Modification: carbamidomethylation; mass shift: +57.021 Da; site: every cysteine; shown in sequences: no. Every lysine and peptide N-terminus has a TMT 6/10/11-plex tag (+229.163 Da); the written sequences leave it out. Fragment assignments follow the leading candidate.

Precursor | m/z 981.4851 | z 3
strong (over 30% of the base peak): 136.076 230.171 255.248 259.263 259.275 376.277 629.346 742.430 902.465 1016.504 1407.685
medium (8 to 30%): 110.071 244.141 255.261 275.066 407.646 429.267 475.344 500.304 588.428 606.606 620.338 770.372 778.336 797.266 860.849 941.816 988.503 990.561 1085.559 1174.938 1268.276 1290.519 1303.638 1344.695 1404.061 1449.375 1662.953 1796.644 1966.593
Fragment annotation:
136.076	Imm-Y
230.171	cleaved tag
244.141	y2-H2O
429.267	b2
500.304	b3
620.338	y6
629.346	b4
742.430	b5
902.465	b6
990.561	y10
1016.504	b7
1407.685	b10
Sequences that fit:
#1 QAAEICNYLDQSQSDASLVSAISSR [90%]
PTMs: only the fixed ones
Elemental formula: C119[13C]4H201N34[15N]O46S
Calculated mass: 2941.4290 Da
Precursor error: +1.5 ppm
Matched intensity: 51%
Bonds covered: 9 of 24
Protein: Uncharacterized protein (MGAL_10B050894, A0A8B6H2S7)
Residues: 411-435
Species: Mytilus galloprovincialis
Order not shown by the fragments: Q1-A2, Y8-D10, Q11-D15, A16-V19, S20-R25

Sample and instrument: Sample species: Mytilus galloprovincialis. The sample: material: oocytes; multiplexed conditions: seawater control, DMSO 1.5 M, ethylene glycol 1.5 M, each cryoprotectant with flash freezing or monitored slow freezing; fraction: 4. Protein digestion was performed with trypsin. Data were collected on LTQ Orbitrap Elite.